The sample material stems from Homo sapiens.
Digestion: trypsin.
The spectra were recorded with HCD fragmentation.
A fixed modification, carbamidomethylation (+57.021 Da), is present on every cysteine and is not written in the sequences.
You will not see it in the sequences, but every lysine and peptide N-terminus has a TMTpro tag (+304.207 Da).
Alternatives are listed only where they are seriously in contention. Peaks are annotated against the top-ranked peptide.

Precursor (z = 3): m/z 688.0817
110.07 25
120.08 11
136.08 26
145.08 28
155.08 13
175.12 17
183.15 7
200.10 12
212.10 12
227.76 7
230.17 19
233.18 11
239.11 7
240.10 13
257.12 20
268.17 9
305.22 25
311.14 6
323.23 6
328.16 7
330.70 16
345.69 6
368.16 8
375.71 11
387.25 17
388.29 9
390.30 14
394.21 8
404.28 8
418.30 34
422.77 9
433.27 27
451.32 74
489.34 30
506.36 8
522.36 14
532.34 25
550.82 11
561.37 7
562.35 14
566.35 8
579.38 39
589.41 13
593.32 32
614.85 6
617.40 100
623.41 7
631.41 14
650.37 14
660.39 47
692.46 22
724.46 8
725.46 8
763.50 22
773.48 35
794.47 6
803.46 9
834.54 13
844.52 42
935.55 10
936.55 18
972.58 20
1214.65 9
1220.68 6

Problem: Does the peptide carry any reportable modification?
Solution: No, nothing to report.

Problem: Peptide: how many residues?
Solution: A total of 13 residues.

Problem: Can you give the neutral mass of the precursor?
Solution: It is 2061.223 Da, since (m/z − 1.00728) × 3 gives that value.

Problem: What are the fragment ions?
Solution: 305.22 = intact tag, 328.16 = int(AQQ), 433.27 = b_1, 451.32 = y_1, 532.34 = b_2, 561.37 = y_2-H2O, 562.35 = y_2-NH3, 579.38 = y_2, 692.46 = y_3, 763.50 = y_4, 773.48 = b_4, 834.54 = y_5, 844.52 = b_5, 972.58 = b_6

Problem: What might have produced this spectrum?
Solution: QVQLAQQQAALQK
Estimated confidence: confident

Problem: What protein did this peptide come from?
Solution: Golgi resident protein GCP60 (ACBD3, Q9H3P7), residues 294 to 306.